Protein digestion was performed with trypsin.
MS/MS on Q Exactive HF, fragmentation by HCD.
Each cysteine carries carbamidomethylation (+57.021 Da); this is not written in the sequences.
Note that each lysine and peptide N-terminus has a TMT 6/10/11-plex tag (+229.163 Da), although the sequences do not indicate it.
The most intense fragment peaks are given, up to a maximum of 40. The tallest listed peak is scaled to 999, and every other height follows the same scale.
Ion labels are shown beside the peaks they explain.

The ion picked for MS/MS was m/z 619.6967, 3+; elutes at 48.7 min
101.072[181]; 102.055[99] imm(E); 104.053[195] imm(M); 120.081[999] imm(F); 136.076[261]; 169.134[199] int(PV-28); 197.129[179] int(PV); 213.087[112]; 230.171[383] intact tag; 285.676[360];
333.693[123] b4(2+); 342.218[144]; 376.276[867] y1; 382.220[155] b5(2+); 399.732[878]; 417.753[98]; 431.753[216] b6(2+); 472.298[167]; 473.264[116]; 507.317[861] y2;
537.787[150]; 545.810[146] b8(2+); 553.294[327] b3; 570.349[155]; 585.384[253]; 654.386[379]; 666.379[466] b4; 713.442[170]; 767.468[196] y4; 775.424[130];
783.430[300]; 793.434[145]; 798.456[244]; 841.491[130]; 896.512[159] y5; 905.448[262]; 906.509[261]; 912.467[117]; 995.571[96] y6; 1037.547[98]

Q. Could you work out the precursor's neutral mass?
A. That works out to 1856.068 Da: (m/z − 1.00728) × 3.

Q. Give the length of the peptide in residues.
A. It contains 12 residues.

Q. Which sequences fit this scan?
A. EGHLPVVEFLMK, 98%

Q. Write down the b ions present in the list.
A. b3, b4, b5, b6 and b8.

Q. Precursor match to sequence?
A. The calculated value is m/z 619.6951, and the resulting error is +2.5 ppm.

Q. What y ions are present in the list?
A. y1, y2, y4, y5 and y6.

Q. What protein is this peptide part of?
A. Cyclin-dependent kinase 4 inhibitor C (Cdkn2c, Q8R5G4), residues 113 to 124.